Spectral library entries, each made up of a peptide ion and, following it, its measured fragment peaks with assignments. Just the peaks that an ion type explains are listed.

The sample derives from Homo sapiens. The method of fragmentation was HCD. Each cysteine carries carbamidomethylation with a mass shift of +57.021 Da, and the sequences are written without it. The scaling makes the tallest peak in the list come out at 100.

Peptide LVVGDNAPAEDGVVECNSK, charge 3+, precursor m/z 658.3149
mz 102.0550 | RelativeIntensity 38.3 | ann imm E
mz 129.1021 | RelativeIntensity 84.8 | ann y1-H2O
mz 130.0861 | RelativeIntensity 19.6 | ann y1-NH3
mz 147.1125 | RelativeIntensity 41.2 | ann y1
mz 185.1646 | RelativeIntensity 57.1 | ann a2
mz 213.1593 | RelativeIntensity 43.0 | ann b2
mz 234.1450 | RelativeIntensity 15.1 | ann y2
mz 272.1252 | RelativeIntensity 11.9 | ann internal-VGD
mz 298.1395 | RelativeIntensity 16.7 | ann internal-PAE
mz 348.1878 | RelativeIntensity 16.7 | ann y3
mz 413.1635 | RelativeIntensity 23.2 | ann internal-PAED
mz 470.1890 | RelativeIntensity 15.2 | ann internal-PAEDG
mz 508.2189 | RelativeIntensity 44.1 | ann y4
mz 619.2524 | RelativeIntensity 11.8 | ann y5-H2O
mz 637.2572 | RelativeIntensity 69.4 | ann y5
mz 669.3542 | RelativeIntensity 28.4 | ann b7
mz 736.3263 | RelativeIntensity 100.0 | ann y6
mz 892.4162 | RelativeIntensity 13.9 | ann y8
mz 1007.4438 | RelativeIntensity 15.1 | ann y9
Chance of being right: 99%

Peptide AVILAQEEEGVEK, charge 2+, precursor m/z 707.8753
mz 129.1021 | RelativeIntensity 27.4 | ann y1-H2O
mz 130.0860 | RelativeIntensity 14.9 | ann y1-NH3
mz 143.1178 | RelativeIntensity 42.9 | ann a2
mz 147.1125 | RelativeIntensity 21.5 | ann y1
mz 171.1126 | RelativeIntensity 63.0 | ann b2
mz 199.1798 | RelativeIntensity 31.6 | ann internal-IL-CO
mz 227.1752 | RelativeIntensity 19.8 | ann internal-IL
mz 258.1451 | RelativeIntensity 22.2 | ann y2-H2O
mz 276.1555 | RelativeIntensity 19.7 | ann y2
mz 284.1964 | RelativeIntensity 84.3 | ann b3
mz 286.1373 | RelativeIntensity 4.8 | ann internal-EGV
mz 298.2101 | RelativeIntensity 8.3 | ann internal-ILA
mz 369.2865 | RelativeIntensity 3.9 | ann a4
mz 375.2248 | RelativeIntensity 6.7 | ann y3
mz 397.2802 | RelativeIntensity 12.8 | ann b4
mz 432.2458 | RelativeIntensity 19.4 | ann y4
mz 440.3240 | RelativeIntensity 3.3 | ann a5
mz 468.3161 | RelativeIntensity 3.5 | ann b5
mz 561.2873 | RelativeIntensity 12.7 | ann y5
mz 690.3355 | RelativeIntensity 18.7 | ann y6
mz 819.3706 | RelativeIntensity 31.6 | ann y7
mz 929.4222 | RelativeIntensity 4.2 | ann y8-H2O
mz 930.4055 | RelativeIntensity 25.6 | ann y8-NH3
mz 947.4275 | RelativeIntensity 39.4 | ann y8
mz 1018.4669 | RelativeIntensity 100.0 | ann y9
mz 1131.5516 | RelativeIntensity 50.0 | ann y10
mz 1244.6329 | RelativeIntensity 15.9 | ann y11
Chance of being right: 99%

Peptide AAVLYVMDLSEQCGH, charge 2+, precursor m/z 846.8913
mz 101.0710 | RelativeIntensity 6.8 | ann imm Q
mz 110.0714 | RelativeIntensity 7.1 | ann imm H
mz 136.0760 | RelativeIntensity 35.8 | ann imm Y
mz 156.0767 | RelativeIntensity 10.5 | ann y1
mz 242.1497 | RelativeIntensity 100.0 | ann b3
mz 327.2390 | RelativeIntensity 15.1 | ann a4
mz 355.2351 | RelativeIntensity 22.5 | ann b4
mz 373.1277 | RelativeIntensity 8.8 | ann y3
mz 490.3008 | RelativeIntensity 9.3 | ann a5
mz 518.2982 | RelativeIntensity 29.6 | ann b5
mz 630.2346 | RelativeIntensity 9.4 | ann y5
mz 717.2656 | RelativeIntensity 13.5 | ann y6
mz 830.3484 | RelativeIntensity 9.4 | ann y7
mz 945.3677 | RelativeIntensity 30.7 | ann y8
mz 1076.3970 | RelativeIntensity 51.4 | ann y9
mz 1175.4791 | RelativeIntensity 50.3 | ann y10
mz 1338.5303 | RelativeIntensity 26.4 | ann y11
Chance of being right: 99%

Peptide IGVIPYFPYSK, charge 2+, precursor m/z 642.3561
mz 120.0807 | RelativeIntensity 5.4 | ann imm F
mz 129.1023 | RelativeIntensity 6.3 | ann y1-H2O
mz 130.0863 | RelativeIntensity 1.6 | ann y1-NH3
mz 136.0756 | RelativeIntensity 7.9 | ann imm Y
mz 147.1127 | RelativeIntensity 3.2 | ann y1
mz 171.1126 | RelativeIntensity 27.6 | ann b2
mz 185.1646 | RelativeIntensity 12.4 | ann internal-VI-CO
mz 213.1599 | RelativeIntensity 4.6 | ann internal-VI
mz 216.1342 | RelativeIntensity 4.5 | ann y2-H2O
mz 217.1336 | RelativeIntensity 3.3 | ann internal-FP-CO
mz 233.1283 | RelativeIntensity 17.6 | ann internal-PY-CO
mz 234.1449 | RelativeIntensity 18.6 | ann y2
mz 242.1858 | RelativeIntensity 3.5 | ann a3
mz 245.1280 | RelativeIntensity 5.8 | ann internal-FP
mz 261.1230 | RelativeIntensity 20.9 | ann internal-PY
mz 270.1810 | RelativeIntensity 99.2 | ann b3
mz 348.1552 | RelativeIntensity 8.5 | ann internal-PYS
mz 397.2064 | RelativeIntensity 3.9 | ann y3
mz 408.1918 | RelativeIntensity 14.0 | ann internal-PYF
mz 451.2264 | RelativeIntensity 19.0 | ann y7(2+)
mz 476.2503 | RelativeIntensity 7.6 | ann y4-H2O
mz 494.2604 | RelativeIntensity 97.6 | ann y4
mz 505.2449 | RelativeIntensity 3.9 | ann internal-PYFP
mz 623.3159 | RelativeIntensity 9.1 | ann y5-H2O
mz 668.3101 | RelativeIntensity 2.0 | ann internal-PYFPY
mz 755.3394 | RelativeIntensity 5.4 | ann internal-PYFPYS
mz 804.3910 | RelativeIntensity 11.2 | ann y6
mz 883.4312 | RelativeIntensity 4.3 | ann y7-H2O
mz 901.4443 | RelativeIntensity 100.0 | ann y7
mz 1014.5327 | RelativeIntensity 8.8 | ann y8
mz 1170.6141 | RelativeIntensity 5.1 | ann y10
Chance of being right: 99%